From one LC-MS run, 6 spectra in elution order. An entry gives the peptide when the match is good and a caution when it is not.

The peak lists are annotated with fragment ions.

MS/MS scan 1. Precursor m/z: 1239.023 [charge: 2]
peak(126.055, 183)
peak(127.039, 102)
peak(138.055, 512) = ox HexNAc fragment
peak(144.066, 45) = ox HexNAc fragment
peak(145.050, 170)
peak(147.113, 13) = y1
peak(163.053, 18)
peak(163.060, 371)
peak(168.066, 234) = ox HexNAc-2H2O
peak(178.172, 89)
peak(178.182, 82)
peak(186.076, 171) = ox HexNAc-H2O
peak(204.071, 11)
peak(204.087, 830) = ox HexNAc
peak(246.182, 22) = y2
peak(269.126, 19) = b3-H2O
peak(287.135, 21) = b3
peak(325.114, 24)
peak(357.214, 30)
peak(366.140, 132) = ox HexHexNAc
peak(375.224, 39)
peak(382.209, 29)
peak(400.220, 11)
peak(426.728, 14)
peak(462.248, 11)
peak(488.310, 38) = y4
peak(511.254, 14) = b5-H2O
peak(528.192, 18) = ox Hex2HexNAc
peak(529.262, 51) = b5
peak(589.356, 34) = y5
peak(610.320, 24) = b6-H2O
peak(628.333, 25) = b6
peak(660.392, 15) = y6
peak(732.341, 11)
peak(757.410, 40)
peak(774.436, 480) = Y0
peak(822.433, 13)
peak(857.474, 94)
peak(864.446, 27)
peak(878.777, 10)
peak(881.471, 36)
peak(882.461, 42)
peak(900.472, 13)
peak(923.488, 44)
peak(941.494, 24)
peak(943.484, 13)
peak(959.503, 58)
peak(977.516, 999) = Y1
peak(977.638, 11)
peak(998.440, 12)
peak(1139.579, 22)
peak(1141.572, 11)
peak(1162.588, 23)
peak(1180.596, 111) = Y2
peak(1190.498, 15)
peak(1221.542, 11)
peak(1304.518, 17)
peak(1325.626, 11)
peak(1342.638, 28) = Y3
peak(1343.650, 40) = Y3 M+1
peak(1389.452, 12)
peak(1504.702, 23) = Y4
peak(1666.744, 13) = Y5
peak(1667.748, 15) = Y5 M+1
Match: NATEIVK with an N-glycan of about 1703 Da, composition not settled
Estimated probability: 0.90

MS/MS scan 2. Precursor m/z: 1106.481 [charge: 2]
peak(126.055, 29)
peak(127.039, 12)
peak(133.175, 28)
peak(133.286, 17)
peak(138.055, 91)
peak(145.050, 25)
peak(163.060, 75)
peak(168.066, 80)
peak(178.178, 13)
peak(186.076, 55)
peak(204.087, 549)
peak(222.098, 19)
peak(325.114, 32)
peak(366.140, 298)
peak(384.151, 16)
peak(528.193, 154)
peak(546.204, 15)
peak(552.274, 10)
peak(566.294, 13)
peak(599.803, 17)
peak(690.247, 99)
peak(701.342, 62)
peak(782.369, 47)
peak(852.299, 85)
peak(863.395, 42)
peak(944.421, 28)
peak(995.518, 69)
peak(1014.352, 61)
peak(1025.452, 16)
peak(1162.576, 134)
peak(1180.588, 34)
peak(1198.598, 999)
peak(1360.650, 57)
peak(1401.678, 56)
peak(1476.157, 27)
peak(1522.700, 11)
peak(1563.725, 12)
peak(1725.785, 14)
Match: not identified

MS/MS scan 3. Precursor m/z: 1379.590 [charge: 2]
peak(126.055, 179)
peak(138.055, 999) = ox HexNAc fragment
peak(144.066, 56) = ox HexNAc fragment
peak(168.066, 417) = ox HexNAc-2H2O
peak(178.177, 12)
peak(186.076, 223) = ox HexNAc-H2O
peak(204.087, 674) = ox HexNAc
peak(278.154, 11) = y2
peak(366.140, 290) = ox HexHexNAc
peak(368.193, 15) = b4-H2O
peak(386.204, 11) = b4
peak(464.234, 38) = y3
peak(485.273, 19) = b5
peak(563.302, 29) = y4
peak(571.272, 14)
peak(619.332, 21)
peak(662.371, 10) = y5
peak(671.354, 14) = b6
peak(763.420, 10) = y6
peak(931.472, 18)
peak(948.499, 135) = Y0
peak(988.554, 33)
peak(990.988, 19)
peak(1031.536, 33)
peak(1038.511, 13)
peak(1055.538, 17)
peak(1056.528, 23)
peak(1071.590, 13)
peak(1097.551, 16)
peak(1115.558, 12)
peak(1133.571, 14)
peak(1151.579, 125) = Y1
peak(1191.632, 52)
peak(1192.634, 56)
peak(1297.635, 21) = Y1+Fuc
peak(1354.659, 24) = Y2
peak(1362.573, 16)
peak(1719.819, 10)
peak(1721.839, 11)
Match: N(HexNAc5Hex4Fuc1)ATVVWMK
Estimated probability: 0.90

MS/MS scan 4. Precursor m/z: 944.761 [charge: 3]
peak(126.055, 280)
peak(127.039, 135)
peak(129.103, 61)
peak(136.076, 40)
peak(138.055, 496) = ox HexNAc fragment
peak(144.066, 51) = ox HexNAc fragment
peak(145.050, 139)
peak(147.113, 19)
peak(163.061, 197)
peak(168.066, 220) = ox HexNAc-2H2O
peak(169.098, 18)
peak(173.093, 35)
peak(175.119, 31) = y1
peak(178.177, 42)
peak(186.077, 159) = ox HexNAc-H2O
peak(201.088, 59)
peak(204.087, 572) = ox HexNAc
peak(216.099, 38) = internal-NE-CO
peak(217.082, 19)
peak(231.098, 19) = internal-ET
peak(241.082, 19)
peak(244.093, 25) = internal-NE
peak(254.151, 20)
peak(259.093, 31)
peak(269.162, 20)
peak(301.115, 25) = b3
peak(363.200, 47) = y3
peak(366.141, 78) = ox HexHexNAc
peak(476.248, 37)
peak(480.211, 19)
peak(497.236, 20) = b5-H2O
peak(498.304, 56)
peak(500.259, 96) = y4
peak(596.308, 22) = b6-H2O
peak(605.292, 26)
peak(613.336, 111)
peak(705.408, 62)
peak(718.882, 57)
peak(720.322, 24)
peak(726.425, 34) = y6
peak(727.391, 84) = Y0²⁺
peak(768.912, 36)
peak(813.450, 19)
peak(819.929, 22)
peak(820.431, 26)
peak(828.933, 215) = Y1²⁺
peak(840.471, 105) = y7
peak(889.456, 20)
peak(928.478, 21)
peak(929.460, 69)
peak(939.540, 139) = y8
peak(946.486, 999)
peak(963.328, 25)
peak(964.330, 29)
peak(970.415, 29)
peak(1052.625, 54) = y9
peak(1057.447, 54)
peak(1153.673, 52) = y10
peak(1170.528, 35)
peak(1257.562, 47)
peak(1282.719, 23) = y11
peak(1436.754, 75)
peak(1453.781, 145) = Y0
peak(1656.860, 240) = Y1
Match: GN(HexNAc2Hex6)ETIVNLIHSTR
Estimated probability: 0.90

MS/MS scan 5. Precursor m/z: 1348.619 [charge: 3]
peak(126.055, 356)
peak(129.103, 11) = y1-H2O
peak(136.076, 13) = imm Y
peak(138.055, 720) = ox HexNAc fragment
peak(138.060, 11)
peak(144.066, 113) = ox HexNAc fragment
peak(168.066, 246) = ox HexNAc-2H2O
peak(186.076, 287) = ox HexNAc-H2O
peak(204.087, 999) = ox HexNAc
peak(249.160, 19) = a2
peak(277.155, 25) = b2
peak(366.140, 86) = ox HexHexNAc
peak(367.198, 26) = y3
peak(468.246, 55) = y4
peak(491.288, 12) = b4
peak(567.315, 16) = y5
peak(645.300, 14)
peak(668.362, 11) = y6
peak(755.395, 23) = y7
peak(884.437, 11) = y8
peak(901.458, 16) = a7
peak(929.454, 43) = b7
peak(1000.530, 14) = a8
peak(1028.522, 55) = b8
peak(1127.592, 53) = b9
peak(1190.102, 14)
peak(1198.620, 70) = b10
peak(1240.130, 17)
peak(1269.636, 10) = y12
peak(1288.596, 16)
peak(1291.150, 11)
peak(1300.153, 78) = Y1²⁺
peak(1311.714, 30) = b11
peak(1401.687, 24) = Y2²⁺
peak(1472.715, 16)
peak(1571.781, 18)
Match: YIITWDHVVALSNESTVTGYK carrying about 1648 Da of N-glycan of unsettled composition
Estimated probability: 0.90

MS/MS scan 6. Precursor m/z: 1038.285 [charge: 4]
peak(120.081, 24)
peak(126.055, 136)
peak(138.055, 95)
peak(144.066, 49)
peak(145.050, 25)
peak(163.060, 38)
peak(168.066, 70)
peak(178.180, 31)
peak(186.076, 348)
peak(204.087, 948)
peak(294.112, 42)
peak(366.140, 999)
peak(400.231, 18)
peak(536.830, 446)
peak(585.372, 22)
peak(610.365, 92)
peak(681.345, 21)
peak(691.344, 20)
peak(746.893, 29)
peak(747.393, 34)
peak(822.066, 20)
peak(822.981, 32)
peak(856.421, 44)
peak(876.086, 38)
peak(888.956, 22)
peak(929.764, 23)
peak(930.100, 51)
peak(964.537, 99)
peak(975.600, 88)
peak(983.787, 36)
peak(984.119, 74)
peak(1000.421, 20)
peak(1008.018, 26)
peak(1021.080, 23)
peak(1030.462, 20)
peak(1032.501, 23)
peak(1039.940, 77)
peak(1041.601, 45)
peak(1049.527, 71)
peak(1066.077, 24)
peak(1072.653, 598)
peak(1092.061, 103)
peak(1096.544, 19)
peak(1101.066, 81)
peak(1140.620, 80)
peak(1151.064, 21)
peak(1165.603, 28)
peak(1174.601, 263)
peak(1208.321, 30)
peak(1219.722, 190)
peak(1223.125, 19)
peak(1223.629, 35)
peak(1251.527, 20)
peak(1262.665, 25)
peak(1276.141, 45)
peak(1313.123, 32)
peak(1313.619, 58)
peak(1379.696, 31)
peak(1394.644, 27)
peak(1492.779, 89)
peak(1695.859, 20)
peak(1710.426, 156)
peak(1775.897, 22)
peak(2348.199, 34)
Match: no reliable match

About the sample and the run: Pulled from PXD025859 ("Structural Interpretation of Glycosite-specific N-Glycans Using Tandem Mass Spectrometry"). Recorded for this sample: organism: Mus musculus; material: brain; treatment: sialidase. Digestion of the proteins employed trypsin. The peptide ions were fragmented by HCD; the mass spectrometer was Orbitrap Fusion Lumos.